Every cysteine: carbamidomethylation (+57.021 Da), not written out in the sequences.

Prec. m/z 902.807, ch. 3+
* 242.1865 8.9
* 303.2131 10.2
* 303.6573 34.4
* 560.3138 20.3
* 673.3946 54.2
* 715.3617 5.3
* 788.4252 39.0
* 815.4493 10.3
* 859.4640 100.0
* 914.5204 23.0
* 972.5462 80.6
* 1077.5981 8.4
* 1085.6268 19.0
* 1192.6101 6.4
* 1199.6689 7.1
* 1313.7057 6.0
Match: LKATNSSLVYDSNNNLIADLGAEKR
Assignment confidence: near certain
Runners-up: none found
PTMs: none; Chemical formula: C115H192N34O41; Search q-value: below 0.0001; Species: Streptococcus mutans; Measured neutral mass: 2705.399 Da
Peak identities:
ion	m/z
y2	303.2131
y5	560.3138
y6	673.3946
y7	788.4252
y8	859.4640
y9	972.5462
y10	1085.6268
y11	1199.6689
y12	1313.7057
b2	242.1865
b8	815.4493
b9	914.5204
b10	1077.5981
b11	1192.6101

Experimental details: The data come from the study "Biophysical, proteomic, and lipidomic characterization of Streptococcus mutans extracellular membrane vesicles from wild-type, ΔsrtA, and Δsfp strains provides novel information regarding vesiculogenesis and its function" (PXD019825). The material is from Streptococcus mutans serotype C. Recorded for this sample: material: cytoplasmic membrane; medium: Terleckyj defined medium; genotype: wild type. Cleavage enzyme: trypsin. Spectrometer: Q Exactive HF.